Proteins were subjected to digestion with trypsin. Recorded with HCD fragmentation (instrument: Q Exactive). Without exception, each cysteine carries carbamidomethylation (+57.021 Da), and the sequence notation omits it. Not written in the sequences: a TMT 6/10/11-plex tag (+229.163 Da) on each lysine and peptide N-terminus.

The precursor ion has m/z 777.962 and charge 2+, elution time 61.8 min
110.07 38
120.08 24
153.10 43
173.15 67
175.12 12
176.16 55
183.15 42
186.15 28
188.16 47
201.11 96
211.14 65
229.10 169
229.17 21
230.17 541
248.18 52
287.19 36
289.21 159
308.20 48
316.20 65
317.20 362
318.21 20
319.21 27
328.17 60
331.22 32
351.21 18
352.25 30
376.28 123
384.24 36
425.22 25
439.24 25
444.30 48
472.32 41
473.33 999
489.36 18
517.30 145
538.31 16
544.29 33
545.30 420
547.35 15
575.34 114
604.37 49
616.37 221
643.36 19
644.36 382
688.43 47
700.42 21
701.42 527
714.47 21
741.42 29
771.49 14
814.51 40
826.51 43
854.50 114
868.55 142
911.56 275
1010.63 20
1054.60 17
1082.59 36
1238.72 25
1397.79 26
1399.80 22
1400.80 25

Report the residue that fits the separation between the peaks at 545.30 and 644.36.
Subtraction gives 99.06, which matches the residue mass of valine (V) (99.07).

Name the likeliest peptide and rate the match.
  SPMVPLPMPK (confidence 99%)

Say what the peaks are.
473.33  y2
230.17  intact tag
701.42  y4
545.30  b3
644.36  b4
317.20  b1
911.56  y6
616.37  a4
229.10  internal-PM
289.21  a1
517.30  a3
376.28  y1
854.50  b6
201.11  internal-PM-CO
211.14  internal-PL
328.17  internal-PMV
604.37  y3
308.20  internal-PLP
826.51  a6
183.15  internal-PL-CO
814.51  y5
1082.59  b8
741.42  b5
1238.72  y9
439.24  internal-PLPM
425.22  internal-PMVP
1010.63  y7
1054.60  a8
538.31  internal-PMVPL

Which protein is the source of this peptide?
Carnitine O-acetyltransferase (Crat, P47934), residues 370 to 379.

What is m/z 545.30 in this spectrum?
The ion b3 gives the peak at m/z 545.30; it corresponds to the first 3 residues (SPM), charge 1+.

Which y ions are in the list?
y1, y2, y3, y4, y5, y6, y7 and y9.

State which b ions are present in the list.
b1, b3, b4, b5, b6 and b8.